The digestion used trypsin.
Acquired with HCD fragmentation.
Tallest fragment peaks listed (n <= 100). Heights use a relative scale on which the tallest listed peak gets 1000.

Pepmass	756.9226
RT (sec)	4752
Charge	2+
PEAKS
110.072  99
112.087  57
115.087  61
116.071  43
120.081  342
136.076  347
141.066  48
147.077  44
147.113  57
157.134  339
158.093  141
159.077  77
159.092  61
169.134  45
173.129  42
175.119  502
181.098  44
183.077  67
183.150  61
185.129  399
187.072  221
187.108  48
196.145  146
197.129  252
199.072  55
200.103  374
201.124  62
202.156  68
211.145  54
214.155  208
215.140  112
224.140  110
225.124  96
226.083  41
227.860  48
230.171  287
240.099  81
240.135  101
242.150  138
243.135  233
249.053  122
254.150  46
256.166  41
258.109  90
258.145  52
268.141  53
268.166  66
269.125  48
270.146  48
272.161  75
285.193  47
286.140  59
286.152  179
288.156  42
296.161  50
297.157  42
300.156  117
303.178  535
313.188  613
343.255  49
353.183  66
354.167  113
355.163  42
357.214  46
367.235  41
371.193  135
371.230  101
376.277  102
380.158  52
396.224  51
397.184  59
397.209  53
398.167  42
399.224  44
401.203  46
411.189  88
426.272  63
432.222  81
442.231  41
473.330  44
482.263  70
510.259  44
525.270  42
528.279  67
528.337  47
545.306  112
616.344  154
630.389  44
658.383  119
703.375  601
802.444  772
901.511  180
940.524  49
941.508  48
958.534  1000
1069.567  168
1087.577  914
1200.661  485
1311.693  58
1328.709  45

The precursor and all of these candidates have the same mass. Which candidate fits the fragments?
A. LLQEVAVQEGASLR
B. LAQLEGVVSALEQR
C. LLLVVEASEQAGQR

The answer is LAQLEGVVSALEQR, option B. Matching b and y ions: 1 for A, 15 for B and 2 for C.

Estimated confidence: 99%
Labelled peaks:
958.534,y9
1087.577,y10
802.444,y7
313.188,b3
703.375,y6
303.178,y2
175.119,y1
1200.661,y11
185.129,b2
200.103,AQ internal
157.134,a2
243.135,LE internal
187.072,EG internal
214.155,QL-CO internal
901.511,y8
286.152,y2-NH3
1069.567,y10-H2O
616.344,y5
158.093,y1-NH3
242.150,QL internal
371.193,QLE internal
300.156,LEG internal
545.306,y4
215.140,LE-CO internal
240.135,VSA-H2O internal
371.230,VSAL internal
225.124,LE-H2O internal
258.109,EQ internal
432.222,y3
240.099,EQ-H2O internal
159.077,SA internal
272.161,SAL internal
528.279,y4-NH3
353.183,QLE-H2O internal
426.272,b4
286.140,EGV internal
1311.693,y12-NH3
112.087,imm(R-NH3)
258.145,VSA internal
296.161,b3-NH3
940.524,y9-H2O
941.508,y9-NH3
187.108,VS internal
141.066,SA-H2O internal
285.193,a3
401.203,SALE internal
254.150,SAL-H2O internal
357.214,VVSA internal
1328.709,y12
399.224,LEGV internal
256.166,GVV internal
442.231,AQLE internal